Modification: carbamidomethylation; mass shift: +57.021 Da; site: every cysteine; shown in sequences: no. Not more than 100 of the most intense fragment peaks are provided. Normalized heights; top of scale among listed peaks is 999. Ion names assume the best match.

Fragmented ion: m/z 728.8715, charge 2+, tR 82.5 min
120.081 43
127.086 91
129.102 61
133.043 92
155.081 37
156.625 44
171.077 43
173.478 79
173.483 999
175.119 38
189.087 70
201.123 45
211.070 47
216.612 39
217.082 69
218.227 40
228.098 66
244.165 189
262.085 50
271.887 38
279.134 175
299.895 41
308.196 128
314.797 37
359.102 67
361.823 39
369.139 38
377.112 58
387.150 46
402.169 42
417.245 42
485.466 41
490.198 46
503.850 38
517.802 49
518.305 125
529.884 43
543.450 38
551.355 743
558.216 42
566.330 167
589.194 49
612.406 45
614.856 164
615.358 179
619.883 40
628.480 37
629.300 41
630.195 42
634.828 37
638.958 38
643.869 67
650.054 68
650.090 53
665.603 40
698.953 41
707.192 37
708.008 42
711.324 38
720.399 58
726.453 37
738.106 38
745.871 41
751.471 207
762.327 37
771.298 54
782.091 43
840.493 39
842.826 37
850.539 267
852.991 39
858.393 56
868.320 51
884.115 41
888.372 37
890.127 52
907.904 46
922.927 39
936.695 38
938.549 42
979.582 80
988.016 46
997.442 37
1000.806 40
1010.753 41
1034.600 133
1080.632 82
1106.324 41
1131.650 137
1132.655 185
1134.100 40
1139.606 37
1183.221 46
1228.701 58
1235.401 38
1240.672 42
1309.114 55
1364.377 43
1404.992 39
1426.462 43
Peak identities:
mz,ion
129.102,y1-H2O
133.043,imm. C(cam)
189.087,a2
217.082,b2
244.165,y2
308.196,IPP internal
359.102,b3-H2O
377.112,b3
490.198,CTEV internal
551.355,y5
589.194,b5-H2O
751.471,y7
850.539,y8
888.372,b8-H2O
979.582,y9
1080.632,y10
Shortlist: {"DTCTEVSIPPLPK": "near certain"}
Formula: C63H105N15O22S
Calculated mass: 1455.7279 Da
Error: +0.4 ppm
Cleavages seen: 7 of 12
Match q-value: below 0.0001
Species: Chlamydomonas reinhardtii
Stretches of unproven order: D1-T2, S7-I8, P9-L11, P12-K13

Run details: Species: Chlamydomonas reinhardtii. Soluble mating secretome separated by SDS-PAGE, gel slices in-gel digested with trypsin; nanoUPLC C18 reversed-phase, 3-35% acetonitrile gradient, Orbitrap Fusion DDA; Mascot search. The sample: material: soluble secretome of mating gametes; extract: SDS-PAGE gel slice, tryptic digest. Protein cleavage by trypsin. MS instrument: Orbitrap Fusion | fragmentation: HCD.